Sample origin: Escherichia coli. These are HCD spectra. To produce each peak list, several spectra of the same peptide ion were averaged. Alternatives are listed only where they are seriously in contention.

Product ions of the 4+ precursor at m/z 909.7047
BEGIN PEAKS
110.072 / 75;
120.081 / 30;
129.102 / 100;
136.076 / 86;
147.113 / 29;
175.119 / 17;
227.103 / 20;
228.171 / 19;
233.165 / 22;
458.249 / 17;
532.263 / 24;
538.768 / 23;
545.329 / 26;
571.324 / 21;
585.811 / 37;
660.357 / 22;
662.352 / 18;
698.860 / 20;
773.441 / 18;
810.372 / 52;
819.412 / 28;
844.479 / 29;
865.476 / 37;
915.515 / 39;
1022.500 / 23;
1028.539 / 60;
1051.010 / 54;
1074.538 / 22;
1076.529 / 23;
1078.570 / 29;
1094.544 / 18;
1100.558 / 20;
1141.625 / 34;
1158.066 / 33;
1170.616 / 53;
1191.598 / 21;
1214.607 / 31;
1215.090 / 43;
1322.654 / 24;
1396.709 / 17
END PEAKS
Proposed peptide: HANLMIN(+0.98)AGATIIDVGGESTRPGAAEVSVEEELQR [0.35]; HAN(+0.98)LMINAGATIIDVGGESTRPGAAEVSVEEELQR [0.20]; something else [0.45]
The peaks do not settle the modification site.
Annotated peaks for the leading candidate:
y1 175.12
y19++ 1022.50
y20++ 1051.01
y21++ 1100.56
y22++ 1158.07
y23++ 1214.61
b6-H2O 662.35
b12-NH3 1191.60
imm(H) 110.07
y23++ isotope 1215.09